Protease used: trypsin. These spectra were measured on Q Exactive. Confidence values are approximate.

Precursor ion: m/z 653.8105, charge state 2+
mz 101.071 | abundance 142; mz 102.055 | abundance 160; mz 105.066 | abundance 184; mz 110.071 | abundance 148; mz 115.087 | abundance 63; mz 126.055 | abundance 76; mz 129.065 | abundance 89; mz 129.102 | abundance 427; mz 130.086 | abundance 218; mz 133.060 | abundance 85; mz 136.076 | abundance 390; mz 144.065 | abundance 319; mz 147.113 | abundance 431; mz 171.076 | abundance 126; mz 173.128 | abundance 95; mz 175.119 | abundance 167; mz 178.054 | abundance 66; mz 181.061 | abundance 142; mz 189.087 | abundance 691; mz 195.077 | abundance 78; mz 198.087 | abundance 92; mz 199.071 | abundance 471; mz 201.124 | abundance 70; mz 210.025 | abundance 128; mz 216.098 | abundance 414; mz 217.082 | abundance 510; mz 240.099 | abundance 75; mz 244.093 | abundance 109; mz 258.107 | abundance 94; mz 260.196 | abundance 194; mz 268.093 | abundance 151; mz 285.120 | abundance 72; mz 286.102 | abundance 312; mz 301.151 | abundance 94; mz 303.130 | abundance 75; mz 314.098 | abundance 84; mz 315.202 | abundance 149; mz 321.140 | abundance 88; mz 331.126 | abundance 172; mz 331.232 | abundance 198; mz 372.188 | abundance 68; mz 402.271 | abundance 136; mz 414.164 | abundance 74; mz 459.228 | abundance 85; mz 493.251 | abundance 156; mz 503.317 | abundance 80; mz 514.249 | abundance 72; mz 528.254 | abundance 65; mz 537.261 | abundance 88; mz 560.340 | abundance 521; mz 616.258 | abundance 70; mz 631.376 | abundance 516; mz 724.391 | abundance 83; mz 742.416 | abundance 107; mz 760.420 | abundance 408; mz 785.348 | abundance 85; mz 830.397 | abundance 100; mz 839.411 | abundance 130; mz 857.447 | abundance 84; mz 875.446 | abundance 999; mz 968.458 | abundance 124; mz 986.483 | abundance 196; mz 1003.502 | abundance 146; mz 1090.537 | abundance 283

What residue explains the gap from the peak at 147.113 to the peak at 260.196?
The match is leucine or isoleucine (L/I): gap 113.083, residue mass 113.084.

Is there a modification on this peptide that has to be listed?
No, none to report.

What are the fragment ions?
147.113 (y1 +K), 260.196 (y2 +I), 331.232 (y3 +A), 402.271 (y4 +A), 503.317 (y5 +T), 560.340 (y6 +G), 631.376 (y7 +A), 760.420 (y8 +E), 875.446 (y9 +D), 1003.502 (y10 +Q), 1090.537 (y11 +S), 217.082 (b2 +DT), 129.102 (y1-H2O), 130.086 (y1-NH3), 986.483 (y10-NH3), 493.251 (y10-H2O 2+), 537.261 (y11-NH3 2+), 199.071 (b2-H2O), 286.102 (b3-H2O), 414.164 (b4-H2O), 189.087 (a2), 129.065 (int(AG)), 198.087 (int(SQ-H2O)), 216.098 (int(SQ)), 240.099 (int(EAG-H2O)), 244.093 (int(QD)), 258.107 (int(EAG)), 301.151 (int(AGTA)), 331.126 (int(SQD)), 101.071 (imm. Q), 102.055 (imm. E)

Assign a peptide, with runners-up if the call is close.
* DTSQDEAGTAAIK (confidence 99%)

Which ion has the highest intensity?
What appears at m/z 875.446 is y9, namely the last 9 residues (DEAGTAAIK), charge 1+.

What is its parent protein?
Villin-3-like (LOC104245759, A0A1U7YCN8, Nicotiana sylvestris), residues 72 to 84; it is shared, with other genes numbering 5.

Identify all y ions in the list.
y1, y2, y3, y4, y5, y6, y7, y8, y9, y10 and y11.

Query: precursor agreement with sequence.
Compared with the calculated m/z (653.8097), the error amounts to +1.2 ppm.